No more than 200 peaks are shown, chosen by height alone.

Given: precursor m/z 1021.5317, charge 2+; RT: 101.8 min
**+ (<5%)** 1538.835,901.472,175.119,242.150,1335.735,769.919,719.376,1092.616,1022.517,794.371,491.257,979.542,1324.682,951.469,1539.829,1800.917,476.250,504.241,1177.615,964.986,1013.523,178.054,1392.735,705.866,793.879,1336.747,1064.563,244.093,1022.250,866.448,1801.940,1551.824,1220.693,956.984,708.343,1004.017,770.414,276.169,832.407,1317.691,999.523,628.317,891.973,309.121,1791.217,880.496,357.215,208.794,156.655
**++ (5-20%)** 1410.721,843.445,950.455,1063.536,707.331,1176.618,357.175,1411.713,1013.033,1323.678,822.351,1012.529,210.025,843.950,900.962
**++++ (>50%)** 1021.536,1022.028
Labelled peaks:
175.119 y1
242.150 b2
244.093 internal-QD
276.169 internal-FK
357.175 b3
357.215 internal-LKD
476.250 a4
491.257 y4
504.241 b4
705.866 y12 2+
707.331 y6
719.376 b6
769.919 y13 2+
770.414 y13 2+ isotope
822.351 y7
843.445 y14 2+
843.950 y14 2+ isotope
866.448 b7
900.962 y15 2+
901.472 y15 2+ isotope
950.455 y8
964.986 y16 2+
979.542 b8
1012.529 prec-H2O 2+
1013.033 prec-H2O 2+ isotope
1021.536 prec 2+
1063.536 y9
1092.616 b9
1176.618 y10
1177.615 y10 isotope
1220.693 b10
1323.678 y11
1324.682 y11 isotope
1335.735 b11
1336.747 b11 isotope
1392.735 y12-H2O
1410.721 y12
1411.713 y12 isotope
1538.835 y13
1539.829 y13 isotope
1551.824 b13
1800.917 y15
Interpretation: LQDFKSFLLKDSETSQR
Reliability: very high, 99%
Lower-ranked matches: none close
Modified residues: none
Formula: C90H144N24O30
Precursor error: +0.4 ppm
Bonds covered: 13 of 16
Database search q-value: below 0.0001
From protein: Serine hydroxymethyltransferase, mitochondrial (SHMT2, P34897)
Residues: 465-481
Observed mass: 2041.049 Da
Residues whose order the peaks leave open: S12-E13, T14-Q16

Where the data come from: The study covers Homo sapiens and Mus musculus. For digestion, trypsin was used. Which instrument? Q Exactive.